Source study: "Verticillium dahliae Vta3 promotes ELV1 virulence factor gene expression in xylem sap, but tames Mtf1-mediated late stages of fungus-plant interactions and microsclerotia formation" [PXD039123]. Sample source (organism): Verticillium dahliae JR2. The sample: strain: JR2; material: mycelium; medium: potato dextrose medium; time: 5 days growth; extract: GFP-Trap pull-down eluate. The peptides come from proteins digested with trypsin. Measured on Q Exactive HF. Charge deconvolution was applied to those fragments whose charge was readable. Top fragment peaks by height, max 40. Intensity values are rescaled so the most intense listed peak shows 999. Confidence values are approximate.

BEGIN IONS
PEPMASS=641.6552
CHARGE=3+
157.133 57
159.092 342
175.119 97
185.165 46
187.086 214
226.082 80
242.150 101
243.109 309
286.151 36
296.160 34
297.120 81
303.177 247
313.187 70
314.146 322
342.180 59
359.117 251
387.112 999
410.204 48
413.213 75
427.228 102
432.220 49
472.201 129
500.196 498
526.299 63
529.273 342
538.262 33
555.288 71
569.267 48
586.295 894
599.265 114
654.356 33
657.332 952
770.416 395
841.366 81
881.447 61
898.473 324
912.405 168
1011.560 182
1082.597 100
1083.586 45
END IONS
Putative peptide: C[Pyro-carbamidomethyl]GWLVNQALQIAGPEQR (70%); or something unlisted (30%)
Peak assignments: 159.092 -> immonium W; 175.119 -> y1; 242.150 -> internal-LQ; 243.109 -> internal-NQ; 286.151 -> y2-NH3; 303.177 -> y2; 313.187 -> internal-QAL; 314.146 -> internal-NQA; 342.180 -> internal-VNQ; 359.117 -> a3; 387.112 -> b3; 413.213 -> internal-VNQA; 427.228 -> internal-NQAL; 432.220 -> y3; 472.201 -> a4; 500.196 -> b4; 529.273 -> y4; 569.267 -> y5-NH3; 586.295 -> y5; 599.265 -> b5; 657.332 -> y6; 770.416 -> y7; 841.366 -> b7; 881.447 -> y8-NH3; 898.473 -> y8; 912.405 -> b8; 1011.560 -> y9; 1082.597 -> y10